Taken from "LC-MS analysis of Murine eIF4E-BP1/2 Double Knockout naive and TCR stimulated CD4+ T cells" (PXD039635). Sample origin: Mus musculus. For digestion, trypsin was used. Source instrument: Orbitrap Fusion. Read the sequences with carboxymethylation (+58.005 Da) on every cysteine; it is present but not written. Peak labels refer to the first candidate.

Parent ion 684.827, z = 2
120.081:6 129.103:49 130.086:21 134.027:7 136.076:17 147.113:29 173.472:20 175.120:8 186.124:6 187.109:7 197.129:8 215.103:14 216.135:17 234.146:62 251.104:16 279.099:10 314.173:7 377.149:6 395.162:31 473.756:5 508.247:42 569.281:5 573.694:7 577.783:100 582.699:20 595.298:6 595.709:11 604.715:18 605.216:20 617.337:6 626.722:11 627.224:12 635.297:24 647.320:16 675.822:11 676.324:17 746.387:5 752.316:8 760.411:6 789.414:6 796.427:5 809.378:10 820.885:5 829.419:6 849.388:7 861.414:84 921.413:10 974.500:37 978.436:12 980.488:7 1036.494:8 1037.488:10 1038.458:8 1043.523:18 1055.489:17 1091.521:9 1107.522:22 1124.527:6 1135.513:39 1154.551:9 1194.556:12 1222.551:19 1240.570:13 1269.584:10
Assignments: y9++ = 577.78, b7+ = 861.41, y2+ = 234.15, y1-H2O+ = 129.10, y4+ = 508.25, b9+ = 1135.51, b8+ = 974.50, y3+ = 395.16, y1+ = 147.11, y10++ = 635.30, a9+ = 1107.52, y1-NH3+ = 130.09, b10+ = 1222.55, y8+ = 1055.49, parent-NH3++ = 676.32, y2-H2O+ = 216.14, b2+ = 215.10, a10+ = 1194.56, parent-H2O++ = 675.82, y10+ = 1269.58, y9+ = 1154.55, y8-NH3+ = 1038.46, y6+ = 752.32, a2+ = 187.11, b3+ = 314.17, b5+ = 617.34, imm(F) = 120.08, y3-H2O+ = 377.15, b6+ = 746.39
Best candidate: VDVFREDLCSK [high]
Modified residues: only the fixed ones; Formula: C58H93N15O21S; Theoretical neutral mass: 1367.6391 Da; Share of listed intensity explained: 67%; Cleavages seen: 9 of 10; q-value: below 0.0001; From protein: Proteasome activator complex subunit 1 (Psme1, P97371); Taxon: Mus musculus; Order not shown by the fragments: F4-R5